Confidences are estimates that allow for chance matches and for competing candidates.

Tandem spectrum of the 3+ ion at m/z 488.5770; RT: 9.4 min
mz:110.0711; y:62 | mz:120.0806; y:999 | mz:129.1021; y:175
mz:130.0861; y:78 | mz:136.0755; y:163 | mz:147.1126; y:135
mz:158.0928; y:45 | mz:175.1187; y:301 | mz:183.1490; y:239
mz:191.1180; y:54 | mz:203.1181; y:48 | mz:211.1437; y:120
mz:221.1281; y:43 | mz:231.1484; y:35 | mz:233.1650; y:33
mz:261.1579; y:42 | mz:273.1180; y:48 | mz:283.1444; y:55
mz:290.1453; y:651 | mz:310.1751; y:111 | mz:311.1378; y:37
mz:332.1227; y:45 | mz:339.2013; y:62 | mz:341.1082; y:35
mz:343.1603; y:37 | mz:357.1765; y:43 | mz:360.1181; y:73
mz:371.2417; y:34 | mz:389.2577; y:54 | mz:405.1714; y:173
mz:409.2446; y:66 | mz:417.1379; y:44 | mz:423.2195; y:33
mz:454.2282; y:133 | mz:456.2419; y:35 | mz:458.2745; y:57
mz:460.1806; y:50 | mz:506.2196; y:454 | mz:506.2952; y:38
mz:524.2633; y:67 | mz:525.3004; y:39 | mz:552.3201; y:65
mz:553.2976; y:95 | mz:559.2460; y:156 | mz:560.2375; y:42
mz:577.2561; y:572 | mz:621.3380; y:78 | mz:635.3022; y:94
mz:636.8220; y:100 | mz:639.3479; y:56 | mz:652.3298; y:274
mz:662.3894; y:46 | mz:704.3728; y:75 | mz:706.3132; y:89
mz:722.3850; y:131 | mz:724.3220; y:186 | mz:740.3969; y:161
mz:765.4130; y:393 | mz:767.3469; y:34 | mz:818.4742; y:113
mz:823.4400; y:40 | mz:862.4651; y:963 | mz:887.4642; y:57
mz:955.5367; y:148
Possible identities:
#1 KLFYSTFATDDR (99%)
PTMs: none; Chemical formula: C67H98N16O21; Theoretical neutral mass: 1462.7092 Da; Matched intensity: 51%; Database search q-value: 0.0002; Measured neutral mass: 1462.709 Da; Residues the ladder does not order: K1-F3
Explained peaks:
120.0806,immonium F
136.0755,immonium Y
158.0928,y1-NH3
175.1187,y1
233.1650,internal-LF-CO
261.1579,internal-LF
273.1180,y2-NH3
283.1444,internal-FY-CO
290.1453,y2
311.1378,internal-FY
371.2417,b3-H2O
389.2577,b3
405.1714,y3
506.2196,y4
552.3201,b4
559.2460,y5-H2O
577.2561,y5
621.3380,b5-H2O
639.3479,b5
706.3132,y6-H2O
722.3850,b6-H2O
724.3220,y6
740.3969,b6
887.4642,b7

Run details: Protease used: trypsin. The mass spectrometer used for acquisition was Orbitrap Fusion Lumos.